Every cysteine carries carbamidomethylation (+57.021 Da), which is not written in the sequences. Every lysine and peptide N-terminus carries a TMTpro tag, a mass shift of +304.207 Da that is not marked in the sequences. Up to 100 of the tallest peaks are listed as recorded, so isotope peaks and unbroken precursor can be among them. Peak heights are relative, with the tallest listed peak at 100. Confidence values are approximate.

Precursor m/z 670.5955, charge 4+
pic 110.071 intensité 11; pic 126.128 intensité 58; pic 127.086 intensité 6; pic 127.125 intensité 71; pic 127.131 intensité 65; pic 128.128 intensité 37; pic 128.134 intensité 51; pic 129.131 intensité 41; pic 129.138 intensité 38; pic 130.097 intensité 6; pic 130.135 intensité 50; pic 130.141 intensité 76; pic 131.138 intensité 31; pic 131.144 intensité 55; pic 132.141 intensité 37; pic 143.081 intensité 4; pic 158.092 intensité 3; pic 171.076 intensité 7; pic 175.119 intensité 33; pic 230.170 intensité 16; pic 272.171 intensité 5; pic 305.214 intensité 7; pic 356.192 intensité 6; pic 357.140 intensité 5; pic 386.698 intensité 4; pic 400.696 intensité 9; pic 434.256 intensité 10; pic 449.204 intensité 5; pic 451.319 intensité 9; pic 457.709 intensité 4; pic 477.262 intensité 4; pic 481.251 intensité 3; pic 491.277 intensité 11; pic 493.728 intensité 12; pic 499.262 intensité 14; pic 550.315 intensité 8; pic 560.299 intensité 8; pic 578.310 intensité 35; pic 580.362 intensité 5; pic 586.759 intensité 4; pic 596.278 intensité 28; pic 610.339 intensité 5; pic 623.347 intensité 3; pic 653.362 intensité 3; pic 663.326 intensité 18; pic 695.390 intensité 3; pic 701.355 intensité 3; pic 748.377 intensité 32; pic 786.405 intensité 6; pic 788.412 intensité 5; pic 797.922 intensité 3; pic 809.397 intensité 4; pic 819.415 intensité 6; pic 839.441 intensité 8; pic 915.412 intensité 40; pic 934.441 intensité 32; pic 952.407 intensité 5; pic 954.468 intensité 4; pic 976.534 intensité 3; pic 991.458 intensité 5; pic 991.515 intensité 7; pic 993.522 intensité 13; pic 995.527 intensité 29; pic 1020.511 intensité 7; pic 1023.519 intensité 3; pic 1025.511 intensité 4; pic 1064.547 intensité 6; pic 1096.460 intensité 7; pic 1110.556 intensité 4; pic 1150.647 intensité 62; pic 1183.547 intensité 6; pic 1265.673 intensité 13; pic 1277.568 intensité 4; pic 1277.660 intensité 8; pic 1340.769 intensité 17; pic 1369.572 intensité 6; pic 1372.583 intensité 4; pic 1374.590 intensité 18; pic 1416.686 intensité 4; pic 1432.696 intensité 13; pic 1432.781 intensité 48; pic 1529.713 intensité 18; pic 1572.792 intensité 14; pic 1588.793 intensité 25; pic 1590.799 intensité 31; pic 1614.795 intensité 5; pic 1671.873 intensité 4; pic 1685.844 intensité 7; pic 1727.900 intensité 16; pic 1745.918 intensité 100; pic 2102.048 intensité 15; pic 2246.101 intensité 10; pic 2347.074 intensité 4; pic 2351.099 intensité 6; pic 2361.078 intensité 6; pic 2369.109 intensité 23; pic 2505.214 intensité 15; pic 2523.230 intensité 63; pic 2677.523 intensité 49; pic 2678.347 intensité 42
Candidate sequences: no confident match

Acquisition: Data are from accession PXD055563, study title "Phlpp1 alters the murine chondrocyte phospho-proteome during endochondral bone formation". Sample: Mus musculus. Conditions of this sample: material: chondrocytes; extract: total protein (unenriched); fraction: 04. Proteins were cut into peptides with trypsin. Instrument | Orbitrap Fusion Lumos.